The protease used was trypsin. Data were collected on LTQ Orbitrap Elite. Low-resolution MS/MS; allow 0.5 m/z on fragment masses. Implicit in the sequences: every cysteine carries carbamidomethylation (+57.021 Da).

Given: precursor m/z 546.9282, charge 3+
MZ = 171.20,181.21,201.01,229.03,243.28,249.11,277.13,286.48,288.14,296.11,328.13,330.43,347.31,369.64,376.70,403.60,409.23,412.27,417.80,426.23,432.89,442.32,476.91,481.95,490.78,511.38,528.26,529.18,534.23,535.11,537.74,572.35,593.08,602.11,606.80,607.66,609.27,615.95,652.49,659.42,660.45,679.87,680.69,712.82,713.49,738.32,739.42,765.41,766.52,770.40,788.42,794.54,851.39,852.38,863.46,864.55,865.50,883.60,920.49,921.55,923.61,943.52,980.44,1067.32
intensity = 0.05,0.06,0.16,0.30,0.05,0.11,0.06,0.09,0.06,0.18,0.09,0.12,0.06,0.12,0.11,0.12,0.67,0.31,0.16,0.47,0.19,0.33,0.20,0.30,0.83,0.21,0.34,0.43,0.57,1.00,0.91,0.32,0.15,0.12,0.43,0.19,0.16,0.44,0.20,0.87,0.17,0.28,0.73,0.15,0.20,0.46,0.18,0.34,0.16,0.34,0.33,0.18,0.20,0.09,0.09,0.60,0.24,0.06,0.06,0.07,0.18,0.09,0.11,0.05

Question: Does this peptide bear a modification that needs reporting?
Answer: Yes, the peptide carries a heavy SILAC label on R13.

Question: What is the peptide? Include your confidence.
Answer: DEHVQELESYIDR[Label:13C(6)] (near certain, 99%)

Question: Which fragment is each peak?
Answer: 659.42 = y5 | 490.78 = b8++ | 409.23 = y3 | 534.23 = b9++ | 426.23 = b7++ | 738.32 = b6 | 615.95 = b10++ | 606.80 = b10-H2O++ | 788.42 = y6 | 572.35 = y4 | 481.95 = b8-H2O++ | 851.39 = b7 | 739.42 = b6 M+1 | 296.11 = y2 | 660.45 = y5 M+1 | 609.27 = b5 | 330.43 = y5++ | 369.64 = b6++ | 980.44 = b8 | 852.38 = b7 M+1 | 181.21 = y1 | 883.60 = y7-H2O

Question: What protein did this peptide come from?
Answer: Rab11 family-interacting protein 5 (RAB11FIP5, Q9BXF6), residues 620 to 632.

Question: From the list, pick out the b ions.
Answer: b5, b6, b7, b8, b9 and b10.